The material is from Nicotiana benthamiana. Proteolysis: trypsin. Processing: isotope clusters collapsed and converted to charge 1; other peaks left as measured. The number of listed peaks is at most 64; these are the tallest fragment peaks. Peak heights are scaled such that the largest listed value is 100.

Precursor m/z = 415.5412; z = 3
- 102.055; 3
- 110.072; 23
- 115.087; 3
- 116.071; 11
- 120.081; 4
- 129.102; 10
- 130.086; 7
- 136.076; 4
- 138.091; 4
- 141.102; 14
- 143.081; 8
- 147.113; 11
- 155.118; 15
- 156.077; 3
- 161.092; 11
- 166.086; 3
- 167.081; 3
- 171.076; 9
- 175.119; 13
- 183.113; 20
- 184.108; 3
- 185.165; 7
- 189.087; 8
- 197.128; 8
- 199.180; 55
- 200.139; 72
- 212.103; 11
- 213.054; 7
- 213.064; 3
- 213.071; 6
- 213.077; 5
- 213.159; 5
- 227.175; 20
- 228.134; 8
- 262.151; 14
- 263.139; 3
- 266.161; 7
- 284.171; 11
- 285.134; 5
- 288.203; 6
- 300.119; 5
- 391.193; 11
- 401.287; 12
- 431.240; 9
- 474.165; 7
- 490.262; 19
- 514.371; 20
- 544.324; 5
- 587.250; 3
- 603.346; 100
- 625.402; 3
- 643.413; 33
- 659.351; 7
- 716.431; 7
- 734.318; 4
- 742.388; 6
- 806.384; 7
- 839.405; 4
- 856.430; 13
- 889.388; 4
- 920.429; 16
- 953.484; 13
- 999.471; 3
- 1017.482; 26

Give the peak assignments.
y_1 147.113, y_2 284.171, y_3 431.240, y_4 544.324, y_5 659.351, y_6 806.384, y_7 920.429, y_8 1017.482, b_2 228.134, y_1-H2O 129.102, y_1-NH3 130.086, y_2-H2O 266.161, y_6-CH4SO 742.388, y_7-CH4SO 856.430, y_8-CH4SO 953.484, y_8-H2O 999.471, a_2 200.139, internal-PNM[+15.9949]D 474.165, internal-PNM[+15.9949]DL 587.250, internal-PNM[+15.9949]DLF 734.318, immonium H 110.072, immonium F 120.081

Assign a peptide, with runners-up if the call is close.
NLPNM[+15.9949]DLFHK, probability 0.99

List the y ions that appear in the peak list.
y1, y2, y3, y4, y5, y6, y7 and y8.

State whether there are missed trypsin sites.
None were missed.